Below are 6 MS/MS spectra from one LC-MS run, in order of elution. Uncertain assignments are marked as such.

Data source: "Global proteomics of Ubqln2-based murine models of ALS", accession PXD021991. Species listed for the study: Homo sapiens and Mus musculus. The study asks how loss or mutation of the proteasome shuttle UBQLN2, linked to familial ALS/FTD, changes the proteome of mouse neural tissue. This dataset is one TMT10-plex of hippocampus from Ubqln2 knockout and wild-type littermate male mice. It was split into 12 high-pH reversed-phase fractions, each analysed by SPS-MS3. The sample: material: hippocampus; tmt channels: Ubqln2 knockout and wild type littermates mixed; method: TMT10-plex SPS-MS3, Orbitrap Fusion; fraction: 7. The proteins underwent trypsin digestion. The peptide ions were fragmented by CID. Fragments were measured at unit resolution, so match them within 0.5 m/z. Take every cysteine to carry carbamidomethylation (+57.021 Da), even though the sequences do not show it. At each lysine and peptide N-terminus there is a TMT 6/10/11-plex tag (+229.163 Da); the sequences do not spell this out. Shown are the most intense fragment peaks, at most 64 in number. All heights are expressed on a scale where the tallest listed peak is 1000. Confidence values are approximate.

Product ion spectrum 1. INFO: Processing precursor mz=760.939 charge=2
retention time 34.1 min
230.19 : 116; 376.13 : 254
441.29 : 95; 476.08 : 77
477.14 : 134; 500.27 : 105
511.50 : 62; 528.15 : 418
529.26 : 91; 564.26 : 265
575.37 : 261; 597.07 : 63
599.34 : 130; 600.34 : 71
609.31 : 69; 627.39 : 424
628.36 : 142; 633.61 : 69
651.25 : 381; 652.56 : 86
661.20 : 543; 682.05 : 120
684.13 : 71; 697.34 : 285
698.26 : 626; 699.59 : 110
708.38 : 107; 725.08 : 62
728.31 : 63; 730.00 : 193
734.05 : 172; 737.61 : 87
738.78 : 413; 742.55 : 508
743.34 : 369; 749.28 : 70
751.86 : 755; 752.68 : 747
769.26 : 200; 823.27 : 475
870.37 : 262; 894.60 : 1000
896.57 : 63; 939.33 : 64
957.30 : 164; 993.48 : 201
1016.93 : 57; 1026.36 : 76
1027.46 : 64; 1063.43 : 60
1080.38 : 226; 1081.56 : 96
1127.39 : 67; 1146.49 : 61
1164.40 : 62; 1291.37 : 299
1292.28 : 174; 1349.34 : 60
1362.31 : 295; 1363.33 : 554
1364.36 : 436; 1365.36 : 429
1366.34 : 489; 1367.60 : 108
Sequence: PNSVAATSSTK, 99%
Marked peaks:
- 376.13: y1
- 441.29: b2
- 477.14: y2
- 500.27: a3
- 528.15: b3
- 529.26: b3 iso1
- 564.26: y3
- 599.34: a4
- 609.31: b4-H2O
- 627.39: b4
- 628.36: b4 iso1
- 651.25: y4
- 698.26: b5
- 751.86: precursor-H2O^2
- 769.26: b6
- 823.27: y6
- 870.37: b7
- 939.33: b8-H2O
- 957.30: b8
- 993.48: y8
- 1026.36: b9-H2O
- 1063.43: y9-NH3
- 1080.38: y9
- 1081.56: y9 iso1
- 1127.39: b10-H2O

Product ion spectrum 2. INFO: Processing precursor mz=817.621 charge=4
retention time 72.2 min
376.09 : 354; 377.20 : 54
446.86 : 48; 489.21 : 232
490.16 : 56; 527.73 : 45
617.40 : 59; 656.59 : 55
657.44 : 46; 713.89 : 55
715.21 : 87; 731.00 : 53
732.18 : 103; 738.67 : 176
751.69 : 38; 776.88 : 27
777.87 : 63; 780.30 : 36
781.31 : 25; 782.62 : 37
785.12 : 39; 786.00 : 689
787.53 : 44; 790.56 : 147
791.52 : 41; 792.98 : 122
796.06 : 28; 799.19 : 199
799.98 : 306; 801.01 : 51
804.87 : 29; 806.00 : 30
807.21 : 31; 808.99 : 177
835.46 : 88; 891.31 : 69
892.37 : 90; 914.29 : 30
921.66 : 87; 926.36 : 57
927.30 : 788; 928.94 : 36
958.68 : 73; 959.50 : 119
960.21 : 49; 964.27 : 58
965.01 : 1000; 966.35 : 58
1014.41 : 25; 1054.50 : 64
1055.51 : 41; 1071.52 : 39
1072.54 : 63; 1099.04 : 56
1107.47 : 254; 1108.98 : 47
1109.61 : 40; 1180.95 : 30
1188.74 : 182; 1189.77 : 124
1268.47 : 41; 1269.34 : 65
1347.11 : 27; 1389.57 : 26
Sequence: TPIEHTCENN(+0.98)GNPCGDDAYCNQIK isolated at M+1, 70%; or TPIEHTCEN(+0.98)NGNPCGDDAYCNQIK isolated at M+1, 20%
Marked peaks for the leading candidate:
- 376.09: y1
- 377.20: y1 iso1
- 489.21: y2
- 490.16: y2 iso1
- 617.40: y3
- 713.89: b10^2
- 799.19: b12^2
- 807.21: b5
- 835.46: y12^2
- 891.31: y5
- 892.37: y13^2
- 1054.50: y6
- 1055.51: y6 iso1
- 1071.52: b17^2
- 1188.74: b19^2
- 1268.47: b20^2
- 1389.57: b22^2

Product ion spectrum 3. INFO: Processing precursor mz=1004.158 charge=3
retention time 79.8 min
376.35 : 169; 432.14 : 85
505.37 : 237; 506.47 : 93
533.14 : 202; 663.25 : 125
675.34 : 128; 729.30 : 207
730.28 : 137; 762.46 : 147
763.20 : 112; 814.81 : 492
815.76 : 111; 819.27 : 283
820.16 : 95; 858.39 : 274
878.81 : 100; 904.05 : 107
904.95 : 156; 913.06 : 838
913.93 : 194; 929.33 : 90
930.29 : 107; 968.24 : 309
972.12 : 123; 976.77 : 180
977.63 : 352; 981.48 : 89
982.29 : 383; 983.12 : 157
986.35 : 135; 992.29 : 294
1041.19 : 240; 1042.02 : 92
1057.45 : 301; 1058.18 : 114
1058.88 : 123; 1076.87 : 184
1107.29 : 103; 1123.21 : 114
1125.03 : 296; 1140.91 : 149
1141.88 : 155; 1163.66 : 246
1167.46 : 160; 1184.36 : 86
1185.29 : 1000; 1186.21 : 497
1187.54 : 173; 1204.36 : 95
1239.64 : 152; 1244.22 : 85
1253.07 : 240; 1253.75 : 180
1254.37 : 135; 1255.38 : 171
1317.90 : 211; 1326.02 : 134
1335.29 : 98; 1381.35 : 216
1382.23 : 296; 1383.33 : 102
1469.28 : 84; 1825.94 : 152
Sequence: SDTPVEAQQPVSSEAM(+15.99)CQGSGLEK isolated at M+1, 95%
Marked peaks:
- 376.35: y1
- 432.14: b2
- 505.37: y2 or a3
- 533.14: b3
- 663.25: y10^2
- 675.34: y4
- 729.30: b5
- 762.46: y5 or y12-H2O^2
- 814.81: y13^2
- 819.27: y6
- 820.16: y6 iso1
- 858.39: b6
- 878.81: b15^2
- 904.05: y15-H2O^2
- 913.06: y15^2
- 929.33: b7
- 976.77: y16^2
- 1041.19: y17^2
- 1057.45: b8
- 1076.87: y18^2
- 1107.29: y8
- 1140.91: y19^2
- 1167.46: b9-H2O
- 1185.29: b9
- 1186.21: b9 iso1
- 1187.54: b21-H2O^2
- 1244.22: b22-H2O^2
- 1253.07: b22^2
- 1254.37: y9
- 1317.90: b23^2

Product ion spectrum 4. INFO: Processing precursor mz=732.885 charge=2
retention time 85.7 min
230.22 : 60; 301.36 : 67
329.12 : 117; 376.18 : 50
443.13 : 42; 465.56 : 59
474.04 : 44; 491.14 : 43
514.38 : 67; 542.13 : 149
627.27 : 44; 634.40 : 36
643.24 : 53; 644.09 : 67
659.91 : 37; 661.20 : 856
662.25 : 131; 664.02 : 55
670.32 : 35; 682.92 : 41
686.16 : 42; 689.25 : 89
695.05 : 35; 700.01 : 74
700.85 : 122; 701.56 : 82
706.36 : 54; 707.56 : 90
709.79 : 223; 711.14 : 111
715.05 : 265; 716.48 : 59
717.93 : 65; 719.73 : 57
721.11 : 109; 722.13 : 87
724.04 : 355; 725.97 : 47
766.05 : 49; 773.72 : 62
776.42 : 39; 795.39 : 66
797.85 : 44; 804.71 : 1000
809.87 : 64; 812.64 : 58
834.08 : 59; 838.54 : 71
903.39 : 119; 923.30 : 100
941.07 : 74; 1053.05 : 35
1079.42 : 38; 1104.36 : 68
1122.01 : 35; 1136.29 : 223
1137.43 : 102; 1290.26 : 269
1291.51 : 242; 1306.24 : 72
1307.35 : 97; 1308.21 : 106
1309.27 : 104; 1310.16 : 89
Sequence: VGGVFDVSNADR, 99%
Marked peaks:
- 329.12: b1
- 443.13: b3
- 514.38: a4
- 542.13: b4
- 643.24: y6-H2O
- 644.09: y6-NH3
- 661.20: y6
- 662.25: y6 iso1
- 689.25: b5
- 724.04: precursor-H2O^2
- 903.39: b7
- 923.30: y8
- 1079.42: y10
- 1104.36: b9
- 1136.29: y11
- 1137.43: y11 iso1

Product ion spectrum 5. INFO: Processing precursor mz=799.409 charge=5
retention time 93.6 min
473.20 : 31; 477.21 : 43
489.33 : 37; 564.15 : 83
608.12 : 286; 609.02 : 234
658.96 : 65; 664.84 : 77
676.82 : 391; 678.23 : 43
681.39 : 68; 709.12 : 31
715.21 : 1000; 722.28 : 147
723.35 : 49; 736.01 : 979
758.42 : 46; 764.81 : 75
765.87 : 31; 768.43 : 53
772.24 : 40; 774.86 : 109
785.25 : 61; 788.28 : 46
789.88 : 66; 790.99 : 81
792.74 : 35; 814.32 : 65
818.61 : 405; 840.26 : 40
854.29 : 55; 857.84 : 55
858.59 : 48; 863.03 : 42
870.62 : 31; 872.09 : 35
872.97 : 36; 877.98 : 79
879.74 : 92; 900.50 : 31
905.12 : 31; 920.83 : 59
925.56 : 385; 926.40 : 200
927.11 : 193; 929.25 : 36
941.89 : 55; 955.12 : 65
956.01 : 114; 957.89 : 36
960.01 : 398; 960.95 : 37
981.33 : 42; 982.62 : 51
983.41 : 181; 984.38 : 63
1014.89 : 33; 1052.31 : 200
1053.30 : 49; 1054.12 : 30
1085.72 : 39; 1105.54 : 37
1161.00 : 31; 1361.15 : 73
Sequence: ERPGSTGEGDLVSLREN(+0.98)DMKPPDNTDSASTK isolated at M+1, 50%; or ERPGSTGEGDLVSLRENDMKPPDN(+0.98)TDSASTK isolated at M+1, 20%
Marked peaks for the leading candidate:
- 477.21: y2
- 564.15: y3
- 608.12: b10^2
- 676.82: b17^3
- 715.21: b18^3
- 722.28: y5
- 723.35: y5 iso1
- 840.26: b6-NH3
- 925.56: y13^2
- 1052.31: y8
- 1053.30: y8 iso1

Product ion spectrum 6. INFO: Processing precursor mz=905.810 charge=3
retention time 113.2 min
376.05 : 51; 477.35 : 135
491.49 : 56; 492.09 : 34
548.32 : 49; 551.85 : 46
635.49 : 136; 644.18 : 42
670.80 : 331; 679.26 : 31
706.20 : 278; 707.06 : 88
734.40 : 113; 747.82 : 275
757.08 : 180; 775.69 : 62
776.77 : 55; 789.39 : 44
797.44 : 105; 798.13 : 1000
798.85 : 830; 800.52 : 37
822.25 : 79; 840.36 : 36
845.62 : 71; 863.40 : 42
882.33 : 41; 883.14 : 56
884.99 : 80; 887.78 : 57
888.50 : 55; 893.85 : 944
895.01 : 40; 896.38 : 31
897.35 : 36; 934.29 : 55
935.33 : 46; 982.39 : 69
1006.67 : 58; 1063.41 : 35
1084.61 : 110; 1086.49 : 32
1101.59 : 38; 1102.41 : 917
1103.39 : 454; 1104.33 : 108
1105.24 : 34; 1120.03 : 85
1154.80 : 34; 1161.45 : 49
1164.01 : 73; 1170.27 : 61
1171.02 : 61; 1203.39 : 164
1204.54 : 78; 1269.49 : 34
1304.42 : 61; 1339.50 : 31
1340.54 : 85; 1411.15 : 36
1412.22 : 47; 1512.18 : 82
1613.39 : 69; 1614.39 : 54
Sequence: Q(+0.98)ADVPAAVTDAAATTPAAEDAATK, 90%
Marked peaks:
- 376.05: y1
- 477.35: y2
- 548.32: y3
- 551.85: y9^2
- 635.49: b11^2
- 644.18: b4
- 670.80: b12^2
- 706.20: b13^2
- 734.40: y5
- 747.82: b14-H2O^2
- 757.08: b14^2
- 798.13: b15-H2O^2
- 863.40: y6
- 882.33: b17-H2O^2
- 934.29: y7
- 982.39: b8
- 1084.61: b21^2
- 1102.41: y9
- 1103.39: y9 iso1
- 1120.03: b22^2
- 1161.45: b23-H2O^2
- 1203.39: y10
- 1204.54: y10 iso1
- 1269.49: b11
- 1304.42: y11
- 1340.54: b12